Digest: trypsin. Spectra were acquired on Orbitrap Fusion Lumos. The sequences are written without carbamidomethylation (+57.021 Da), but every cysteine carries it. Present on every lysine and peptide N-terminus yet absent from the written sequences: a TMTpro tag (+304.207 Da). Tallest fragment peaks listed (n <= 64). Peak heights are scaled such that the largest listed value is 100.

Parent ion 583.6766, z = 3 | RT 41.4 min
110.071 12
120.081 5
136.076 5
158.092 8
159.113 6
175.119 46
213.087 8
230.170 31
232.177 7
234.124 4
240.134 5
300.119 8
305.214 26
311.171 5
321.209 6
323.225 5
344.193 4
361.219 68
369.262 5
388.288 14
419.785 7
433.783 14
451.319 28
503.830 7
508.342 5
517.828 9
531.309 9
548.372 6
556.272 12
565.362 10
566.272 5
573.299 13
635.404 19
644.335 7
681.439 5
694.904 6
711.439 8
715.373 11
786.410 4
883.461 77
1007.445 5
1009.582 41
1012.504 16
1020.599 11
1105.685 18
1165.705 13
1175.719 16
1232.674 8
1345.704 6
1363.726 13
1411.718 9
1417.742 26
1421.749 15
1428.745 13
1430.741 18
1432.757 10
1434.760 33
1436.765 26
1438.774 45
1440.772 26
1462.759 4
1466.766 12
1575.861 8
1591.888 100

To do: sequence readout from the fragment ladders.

From precursor m/z 583.6766 and charge 3+, the neutral mass comes to 1748.008 Da.

Stepping through the y ions from the C-terminus, beginning from water plus a proton (19.018):
y1 175.119: +156.101 = R
y3 361.219: +186.100 = maybe S + V; order not shown
y5 573.299: +212.080 = maybe D + P; order not shown
y6 644.335: +71.036 = A
y7 715.373: +71.038 = A
y8 786.410: +71.037 = A
y9 883.461: +97.051 = P
y10 1012.504: +129.043 = E
Interval from the last y ion to the full peptide (MH+): 736.51 = K(+304.21) with the terminal +304.21

Reading, N- to C-terminus: KEPAAA(212.080 Da)(186.100 Da)R (unresolved stretches are given as masses).

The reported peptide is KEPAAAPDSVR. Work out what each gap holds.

Gap 212.080 -> PD (212.080)
Gap 186.100 -> SV (186.100)
Total: 1748.008 Da calculated, 1748.008 Da from the precursor.

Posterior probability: 0.99
Labelled peaks: y9 (883.461), y3 (361.219), y1 (175.119), cleaved tag (305.214), b5 (1105.685), y10 (1012.504), b2^2 (433.783), y5 (573.299), y5-NH3 (556.272), y7 (715.373), b4^2 (517.828), internal-PDS (300.119), y1-NH3 (158.092), y6 (644.335), b8^2 (694.904), internal-PAA (240.134), b1^2 (369.262), internal-PAAA (311.171), y3-NH3 (344.193), y8 (786.410)